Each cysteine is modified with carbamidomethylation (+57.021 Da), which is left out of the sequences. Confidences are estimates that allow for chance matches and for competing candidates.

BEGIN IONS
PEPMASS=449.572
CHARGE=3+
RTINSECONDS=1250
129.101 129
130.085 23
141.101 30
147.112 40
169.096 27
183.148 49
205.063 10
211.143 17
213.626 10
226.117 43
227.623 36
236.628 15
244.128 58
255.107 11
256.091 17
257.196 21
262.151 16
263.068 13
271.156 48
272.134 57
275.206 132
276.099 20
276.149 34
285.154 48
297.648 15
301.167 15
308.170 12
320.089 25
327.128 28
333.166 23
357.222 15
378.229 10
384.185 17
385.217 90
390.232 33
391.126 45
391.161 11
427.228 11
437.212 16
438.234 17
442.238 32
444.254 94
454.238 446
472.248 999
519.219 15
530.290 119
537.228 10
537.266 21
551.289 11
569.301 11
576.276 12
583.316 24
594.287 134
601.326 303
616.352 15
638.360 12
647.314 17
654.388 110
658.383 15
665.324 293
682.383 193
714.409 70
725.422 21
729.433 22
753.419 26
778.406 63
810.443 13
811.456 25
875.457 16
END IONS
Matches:
1. RDLSPLAGM(+15.99)DKK	0.99
PTMs: oxidation on M9; Intensity explained: 90%; Cleavages seen: 10 of 11; From protein: Small ribosomal subunit protein uS3 (rpsC, A5FMZ4)
Peaks accounted for: 129.101 = y1-H2O; 130.085 = y1-NH3; 147.112 = y1; 183.148 = int. PL-CO; 205.063 = int. GM(+15.99); 211.143 = int. PL; 227.623 = b4-H2O²⁺; 236.628 = b4²⁺; 244.128 = int. DK; 255.107 = b2-NH3; 257.196 = y2-H2O; 263.068 = int. M(+15.99)D; 272.134 = b2; 275.206 = y2; 276.099 = int. AGM(+15.99); 276.149 = b5-H2O²⁺; 285.154 = b5²⁺; 297.648 = y5²⁺; 301.167 = y6-CH4SO²⁺; 320.089 = int. GM(+15.99)D; 333.166 = y6²⁺; 357.222 = a3; 385.217 = b3; 390.232 = y3; 391.126 = int. AGM(+15.99)D; 391.161 = int. M(+15.99)DK; 438.234 = y8²⁺; 444.254 = a4; 454.238 = b4-H2O; 472.248 = b4; 530.290 = y5-CH4SO; 537.266 = y4; 551.289 = b5-H2O; 569.301 = b5; 576.276 = y5-H2O; 594.287 = y5; 601.326 = y6-CH4SO; 647.314 = y6-H2O; 654.388 = a6; 665.324 = y6; 682.383 = b6; 714.409 = y7-CH4SO; 725.422 = a7; 753.419 = b7; 778.406 = y7; 810.443 = b8; 875.457 = y8

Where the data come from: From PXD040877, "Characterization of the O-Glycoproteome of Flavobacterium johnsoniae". The biological material was derived from Flavobacterium johnsoniae UW101. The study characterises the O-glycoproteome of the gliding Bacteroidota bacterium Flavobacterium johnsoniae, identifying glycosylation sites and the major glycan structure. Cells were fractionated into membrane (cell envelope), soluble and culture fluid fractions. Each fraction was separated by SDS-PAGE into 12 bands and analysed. Recorded for this sample: strain: UW101; material: soluble fraction; extract: SDS-PAGE gel bands, trypsin digest. Proteins were subjected to digestion with trypsin. The measurements were made on Orbitrap Fusion Lumos.